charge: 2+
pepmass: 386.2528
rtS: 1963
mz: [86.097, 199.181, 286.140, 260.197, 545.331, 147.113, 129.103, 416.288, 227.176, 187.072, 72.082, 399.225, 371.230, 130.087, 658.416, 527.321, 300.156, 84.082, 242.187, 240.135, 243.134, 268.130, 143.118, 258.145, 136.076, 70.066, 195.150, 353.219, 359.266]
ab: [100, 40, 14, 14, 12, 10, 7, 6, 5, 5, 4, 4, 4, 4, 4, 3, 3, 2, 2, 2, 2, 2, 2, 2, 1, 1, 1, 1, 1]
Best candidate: LIEGVIK
Probability: 50%
Runners-up: LLEGVLK (confidence 50%)
Leucine and isoleucine cannot be told apart here.
Observed mass: 770.491 Da
What each peak is (first sequence):
immonium L/I: 86.097
a2: 199.181
EGV internal: 286.140
y2: 260.197
y5: 545.331
y1: 147.113
y1-H2O: 129.103
y4: 416.288
b2: 227.176
EG internal: 187.072
immonium V: 72.082
IEGV internal: 399.225
y1-NH3: 130.087
y6: 658.416
y5-H2O: 527.321
IEG internal: 300.156
immonium K-NH3: 84.082
y2-H2O: 242.187
IE internal: 243.134
EGV-H2O internal: 268.130
y3: 359.266

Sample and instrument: The specimen is from Fusarium graminearum. Conditions of this sample: extract: stress granule-enriched fraction. The digesting enzyme was trypsin. Instrument | Q Exactive.